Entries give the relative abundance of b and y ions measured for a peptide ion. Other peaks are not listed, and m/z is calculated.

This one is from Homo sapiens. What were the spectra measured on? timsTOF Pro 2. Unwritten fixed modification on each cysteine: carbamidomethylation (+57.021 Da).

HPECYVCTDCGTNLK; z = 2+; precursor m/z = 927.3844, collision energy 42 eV
    235.119 ... 100.0 b2
    786.324 ... 68.7 b6
    908.414 ... 58.2 y8
    364.162 ... 53.7 b3
    1619.650 ... 50.0 y13
    946.355 ... 49.2 b7
    687.255 ... 46.3 b5
    692.340 ... 35.1 y6

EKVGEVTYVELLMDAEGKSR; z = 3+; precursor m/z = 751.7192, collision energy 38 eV
    647.347 ... 100.0 y6
    893.415 ... 75.5 y8
    447.267 ... 68.1 y4
    324.177 ... 66.0 y6^2+
    357.213 ... 61.7 b3
    998.506 ... 59.6 y18^2+
    1134.568 ... 58.0 b10
    755.882 ... 55.9 y13^2+
    381.691 ... 54.2 y7^2+
    258.145 ... 53.2 b2
    948.972 ... 53.2 y17^2+
    743.393 ... 52.6 b7
    642.346 ... 48.4 b6
    932.456 ... 47.3 b17^2+
    503.753 ... 46.8 y9^2+
    567.787 ... 46.8 b10^2+
    624.816 ... 45.8 y11^2+
    674.350 ... 45.8 y12^2+
    746.392 ... 45.2 b13^2+
    543.277 ... 40.4 b5
    806.406 ... 37.8 y14^2+
    1248.625 ... 36.7 y11
    390.246 ... 35.6 y3
    560.295 ... 35.1 y10^2+
    1606.803 ... 34.0 b14
    576.310 ... 33.5 y5
    803.905 ... 32.4 b14^2+
    906.457 ... 32.4 b8
    262.151 ... 31.4 y2
    1005.525 ... 31.4 b9
    680.872 ... 30.9 b12^2+
    855.940 ... 29.8 y15^2+
    1360.736 ... 28.2 b12
    762.374 ... 27.7 y7
    1006.499 ... 25.5 y9
    920.461 ... 23.9 y16^2+
    1119.583 ... 20.2 y10
    414.235 ... 19.2 b4
    1247.652 ... 11.2 b11

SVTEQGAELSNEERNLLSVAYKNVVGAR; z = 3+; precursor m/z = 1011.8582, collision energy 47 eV
    489.280 ... 100.0 y9^2+
    538.814 ... 76.1 y10^2+
    743.452 ... 66.8 y7
    802.358 ... 59.8 b8
    1060.066 ... 54.3 y19^2+
    288.155 ... 39.7 b3
    417.198 ... 39.7 b4
    979.477 ... 39.1 b18^2+
    615.357 ... 38.6 y6
    1424.233 ... 38.6 y26^2+
    959.529 ... 38.0 y17^2+
    1316.664 ... 38.0 b24^2+
    1245.159 ... 37.0 y23^2+
    582.330 ... 35.3 y11^2+
    1216.648 ... 35.3 y22^2+
    879.419 ... 34.8 b16^2+
    765.855 ... 33.2 b14^2+
    915.442 ... 33.2 b9
    1366.198 ... 32.1 b25^2+
    935.961 ... 30.4 b17^2+
    906.516 ... 29.9 y8
    453.761 ... 28.8 y8^2+
    1163.653 ... 28.8 y11
    1076.621 ... 23.9 y10
    1181.130 ... 23.9 y21^2+
    545.257 ... 22.3 b5
    977.553 ... 21.2 y9
    1309.188 ... 18.5 y24^2+
    1530.703 ... 18.5 b14
    1276.737 ... 15.8 y12
    1245.559 ... 10.3 b12
    1116.608 ... 4.9 y20^2+
    1503.864 ... 4.9 y14

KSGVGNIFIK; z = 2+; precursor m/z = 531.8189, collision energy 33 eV
    934.536 ... 100.0 y9
    656.373 ... 76.9 b7
    543.289 ... 43.0 b6
    803.441 ... 42.3 b8
    260.197 ... 42.0 y2
    634.392 ... 37.4 y5
    790.482 ... 26.6 y7
    372.224 ... 20.6 b4
    691.414 ... 18.9 y6
    407.265 ... 16.1 y3
    520.349 ... 15.7 y4
    847.504 ... 13.6 y8
    916.525 ... 11.5 b9

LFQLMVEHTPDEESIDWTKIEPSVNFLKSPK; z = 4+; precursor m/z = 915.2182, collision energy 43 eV
    558.824 ... 100.0 y10^2+
    1045.070 ... 93.7 y18^2+
    833.488 ... 88.3 y7
    633.343 ... 87.4 b5
    1413.189 ... 86.5 b24^2+
    389.218 ... 84.7 b3
    1001.554 ... 80.2 y17^2+
    1280.152 ... 78.4 y22^2+
    794.459 ... 77.5 y14^2+
    502.302 ... 69.4 b4
    1271.612 ... 69.4 b21^2+
    743.935 ... 64.8 y13^2+
    887.499 ... 64.8 y15^2+
    828.882 ... 64.0 b14^2+
    1245.684 ... 60.4 y11
    732.411 ... 58.5 b6
    1019.588 ... 56.7 y9
    1207.091 ... 54.9 b20^2+
    1035.978 ... 50.4 b17^2+
    1399.206 ... 50.4 y24^2+
    861.454 ... 49.6 b7
    1363.655 ... 49.6 b23^2+
    1311.640 ... 47.8 b11
    1358.768 ... 47.8 y12
    719.445 ... 45.9 y6
    261.160 ... 40.6 b2
    1174.113 ... 40.6 y20^2+
    945.012 ... 38.7 y16^2+
    1116.641 ... 38.7 y10
    1569.725 ... 38.7 b13
    459.293 ... 37.8 y4
    998.513 ... 35.1 b8
    331.198 ... 27.0 y3
    932.556 ... 20.7 y8
    1099.560 ... 9.0 b9
    785.366 ... 8.1 b13^2+
    1086.501 ... 8.1 b18^2+